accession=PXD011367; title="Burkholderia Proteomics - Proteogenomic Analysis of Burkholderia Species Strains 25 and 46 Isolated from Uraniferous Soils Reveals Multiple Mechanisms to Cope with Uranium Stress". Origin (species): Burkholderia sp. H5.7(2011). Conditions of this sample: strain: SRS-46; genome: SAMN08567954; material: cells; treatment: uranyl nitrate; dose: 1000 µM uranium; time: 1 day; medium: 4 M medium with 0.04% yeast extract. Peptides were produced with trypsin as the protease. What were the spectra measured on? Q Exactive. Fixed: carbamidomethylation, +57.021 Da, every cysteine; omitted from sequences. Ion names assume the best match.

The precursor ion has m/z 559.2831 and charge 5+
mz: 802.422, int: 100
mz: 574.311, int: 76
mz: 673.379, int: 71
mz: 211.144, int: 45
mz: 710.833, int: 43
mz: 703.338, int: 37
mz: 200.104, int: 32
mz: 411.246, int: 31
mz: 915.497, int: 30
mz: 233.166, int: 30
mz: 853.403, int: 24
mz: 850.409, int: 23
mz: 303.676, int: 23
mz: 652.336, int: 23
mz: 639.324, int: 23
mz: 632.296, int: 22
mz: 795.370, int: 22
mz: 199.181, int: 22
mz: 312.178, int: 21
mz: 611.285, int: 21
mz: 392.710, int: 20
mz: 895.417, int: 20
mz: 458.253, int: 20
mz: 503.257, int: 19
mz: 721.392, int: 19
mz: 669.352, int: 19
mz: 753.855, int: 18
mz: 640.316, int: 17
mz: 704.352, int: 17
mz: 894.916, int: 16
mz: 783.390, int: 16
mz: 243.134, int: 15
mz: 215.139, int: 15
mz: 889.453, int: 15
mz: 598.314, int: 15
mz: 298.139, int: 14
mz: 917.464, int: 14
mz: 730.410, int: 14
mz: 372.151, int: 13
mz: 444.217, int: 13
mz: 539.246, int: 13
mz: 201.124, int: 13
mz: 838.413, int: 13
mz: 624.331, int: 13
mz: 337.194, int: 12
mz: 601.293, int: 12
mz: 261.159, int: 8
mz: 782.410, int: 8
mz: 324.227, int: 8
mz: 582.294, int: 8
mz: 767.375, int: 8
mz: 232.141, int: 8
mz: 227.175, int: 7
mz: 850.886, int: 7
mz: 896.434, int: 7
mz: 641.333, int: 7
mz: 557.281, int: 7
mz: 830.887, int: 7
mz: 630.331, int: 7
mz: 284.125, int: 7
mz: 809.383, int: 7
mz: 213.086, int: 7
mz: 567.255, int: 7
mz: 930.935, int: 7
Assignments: 312.178 -> y2, 411.246 -> y3, 574.311 -> y4, 673.379 -> y5, 337.194 -> y5++, 802.422 -> y6, 915.497 -> y7, 458.253 -> y7++, 630.331 -> y11++, 200.104 -> b2, 710.833 -> b13++, 767.375 -> b14++, 853.403 -> b16++, 557.281 -> y4-NH3, 392.710 -> y6-H2O++, 539.246 -> b5-NH3, 889.453 -> b8-H2O, 894.916 -> b17-H2O++, 895.417 -> b17-NH3++, 930.935 -> b18-NH3++, 215.139 -> internal LT, 243.134 -> internal IE
Call: AQLQDHLTHFGGDLGDTAIEVYVHR
Match probability: 90%
Formula: C123H186N36O39
Monoisotopic mass: 2791.3678 Da
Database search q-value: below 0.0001
Measured neutral mass: 2791.379 Da
Residues the ladder does not order: A1-Q2, L3-D13, G15-D16, T17-A18, H24-R25